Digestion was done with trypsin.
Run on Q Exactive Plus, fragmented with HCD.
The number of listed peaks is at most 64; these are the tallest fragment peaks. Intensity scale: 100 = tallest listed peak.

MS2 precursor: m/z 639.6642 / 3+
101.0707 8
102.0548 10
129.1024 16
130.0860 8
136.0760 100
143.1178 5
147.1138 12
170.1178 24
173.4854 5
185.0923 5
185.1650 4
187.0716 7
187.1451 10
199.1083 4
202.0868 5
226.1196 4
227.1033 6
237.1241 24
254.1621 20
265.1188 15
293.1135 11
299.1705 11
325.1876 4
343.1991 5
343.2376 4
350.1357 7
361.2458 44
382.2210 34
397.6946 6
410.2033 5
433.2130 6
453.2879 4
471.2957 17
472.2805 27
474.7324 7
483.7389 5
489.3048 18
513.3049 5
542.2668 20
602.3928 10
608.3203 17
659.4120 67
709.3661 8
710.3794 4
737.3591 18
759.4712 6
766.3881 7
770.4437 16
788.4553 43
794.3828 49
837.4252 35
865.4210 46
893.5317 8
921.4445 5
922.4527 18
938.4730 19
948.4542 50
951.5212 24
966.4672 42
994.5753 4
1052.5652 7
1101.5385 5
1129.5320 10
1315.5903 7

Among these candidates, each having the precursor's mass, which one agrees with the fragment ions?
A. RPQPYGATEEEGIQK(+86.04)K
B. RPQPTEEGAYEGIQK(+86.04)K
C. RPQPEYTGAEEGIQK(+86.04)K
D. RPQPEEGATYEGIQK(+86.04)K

RPQPEEGATYEGIQK(+86.04)K (D). b and y ions that find a matching peak: 10 for A, 14 for B, 11 for C and 20 for D.

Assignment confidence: strong, 90%
Peak labels: 147.1138 is y1 +K, 361.2458 is y2 +K(+86.04), 489.3048 is y3 +Q, 602.3928 is y4 +I, 659.4120 is y5 +G, 788.4553 is y6 +E, 951.5212 is y7 +Y, 1052.5652 is y8 +T, 254.1621 is b2 +RP, 382.2210 is b3 +Q, 608.3203 is b5 +PE, 737.3591 is b6 +E, 794.3828 is b7 +G, 397.6946 is b7++, 865.4210 is b8 +A, 433.2130 is b8++, 966.4672 is b9 +T, 483.7389 is b9++, 1129.5320 is b10 +Y, 1315.5903 is b12 +EG, 129.1024 is y1-H2O, 130.0860 is y1-NH3, 343.2376 is y2-H2O, 471.2957 is y3-H2O, 472.2805 is y3-NH3, 770.4437 is y6-H2O, 948.4542 is b9-H2O, 474.7324 is b9-H2O++, 709.3661 is a6, 766.3881 is a7, 837.4252 is a8, 938.4730 is a9, 1101.5385 is a10, 187.0716 is internal EG, 199.1083 is internal PE-CO, 226.1196 is internal PQ, 227.1033 is internal PE, 237.1241 is internal TY-CO, 265.1188 is internal TY, 293.1135 is internal YE, 299.1705 is internal GIQ, 343.1991 is internal QK(+86.04), 350.1357 is internal YEG, 513.3049 is internal GIQK(+86.04), 101.0707 is imm Q, 102.0548 is imm E, 136.0760 is imm Y